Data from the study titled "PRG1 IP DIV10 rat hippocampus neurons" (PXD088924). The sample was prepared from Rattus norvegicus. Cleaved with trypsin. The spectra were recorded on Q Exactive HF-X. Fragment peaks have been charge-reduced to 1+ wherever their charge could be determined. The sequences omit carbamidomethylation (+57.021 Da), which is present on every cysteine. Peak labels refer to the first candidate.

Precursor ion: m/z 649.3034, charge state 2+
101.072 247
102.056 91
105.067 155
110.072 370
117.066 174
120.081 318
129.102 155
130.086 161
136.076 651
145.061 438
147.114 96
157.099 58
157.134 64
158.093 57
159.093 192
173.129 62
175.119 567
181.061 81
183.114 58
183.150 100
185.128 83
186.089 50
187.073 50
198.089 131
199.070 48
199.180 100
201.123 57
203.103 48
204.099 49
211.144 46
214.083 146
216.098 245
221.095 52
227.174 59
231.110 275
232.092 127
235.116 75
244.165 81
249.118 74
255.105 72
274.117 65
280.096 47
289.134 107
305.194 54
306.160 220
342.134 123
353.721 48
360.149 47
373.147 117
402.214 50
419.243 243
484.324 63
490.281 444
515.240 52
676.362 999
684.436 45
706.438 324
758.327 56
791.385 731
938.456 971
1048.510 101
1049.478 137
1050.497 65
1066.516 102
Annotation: immonium Q = 101.072 | a2 = 117.066 | immonium F = 120.081 | b2 = 145.061 | internal AL-28 = 157.134 | y1-17 = 158.093 | immonium W = 159.093 | y1 = 175.119 | internal AL = 185.128 | internal SQ-18 = 198.089 | a3 = 204.099 | b3-18 = 214.083 | internal SQ = 216.098 | b3 = 232.092 | y2-17 = 289.134 | y2 = 306.160 | b4 = 360.149 | y3-17 = 402.214 | y3 = 419.243 | y4 = 490.281 | y5 = 676.362 | y6 = 791.385 | y7 = 938.456 | y8-18 = 1048.510 | y8-17 = 1049.478 | y8 = 1066.516
Possible peptides:
1. SGSQFDWALMR (near certain, 99%)
Modifications: none | From protein: Leucine-rich PPR motif-containing protein, mitochondrial (Lrpprc, Q5SGE0) | Taxon: Rattus norvegicus | Observed mass: 1296.592 Da | Order not shown by the fragments: S1-G2